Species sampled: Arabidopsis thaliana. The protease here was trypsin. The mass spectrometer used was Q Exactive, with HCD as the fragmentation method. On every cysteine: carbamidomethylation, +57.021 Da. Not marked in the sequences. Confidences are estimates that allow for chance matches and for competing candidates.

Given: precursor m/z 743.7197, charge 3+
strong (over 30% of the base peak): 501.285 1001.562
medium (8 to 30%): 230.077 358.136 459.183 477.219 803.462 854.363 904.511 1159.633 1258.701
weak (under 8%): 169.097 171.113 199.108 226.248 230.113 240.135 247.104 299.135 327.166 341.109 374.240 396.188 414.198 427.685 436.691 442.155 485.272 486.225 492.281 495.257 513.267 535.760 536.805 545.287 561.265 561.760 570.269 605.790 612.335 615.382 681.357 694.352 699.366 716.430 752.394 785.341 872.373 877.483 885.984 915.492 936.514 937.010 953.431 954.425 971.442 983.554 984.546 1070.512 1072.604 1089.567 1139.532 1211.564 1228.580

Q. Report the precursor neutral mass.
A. 2228.137 Da, obtained as 3 × (m/z − 1.00728).

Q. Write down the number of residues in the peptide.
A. 21 residues long.

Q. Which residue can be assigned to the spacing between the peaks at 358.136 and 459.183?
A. The gap amounts to 101.047; the matching residue is threonine (T) at residue mass 101.048.

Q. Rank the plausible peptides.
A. DNQTPTQSVVSAPTSTLQNLK (0.99)

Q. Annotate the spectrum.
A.
374.240 y3 +NLK
615.382 y5 +LQ
716.430 y6 +T
803.462 y7 +S
904.511 y8 +T
1001.562 y9 +P
501.285 y9++
1072.604 y10 +A
536.805 y10++
1159.633 y11 +S
1258.701 y12 +V
885.984 y17++
936.514 y18++ +T
230.077 b2 +DN
358.136 b3 +Q
459.183 b4 +T
785.341 b7 +PTQ
872.373 b8 +S
971.442 b9 +V
1070.512 b10 +V
1228.580 b12 +SA
485.272 y4-NH3
983.554 y9-H2O
492.281 y9-H2O++
341.109 b3-NH3
442.155 b4-NH3
854.363 b8-H2O
953.431 b9-H2O
954.425 b9-NH3
1139.532 b11-H2O
1211.564 b12-NH3
169.097 internal AP
171.113 internal TP-CO
199.108 internal TP
230.113 internal QT
327.166 internal QTP
414.198 internal PTQS
513.267 internal PTQSV
612.335 internal PTQSVV
937.010 y18++ iso1

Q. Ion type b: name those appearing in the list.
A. b2, b3, b4, b7, b8, b9, b10 and b12.

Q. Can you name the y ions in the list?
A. y3, y5, y6, y7, y8, y9, y10, y11, y12, y17 and y18.

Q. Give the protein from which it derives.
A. 26S proteasome non-ATPase regulatory subunit 3 homolog B (RPN3B, Q9LQR8), residues 9 to 29; the same sequence is also encoded elsewhere (other genes: 2).

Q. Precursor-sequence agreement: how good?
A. Theoretical m/z = 743.7168, thus error = +4.0 ppm.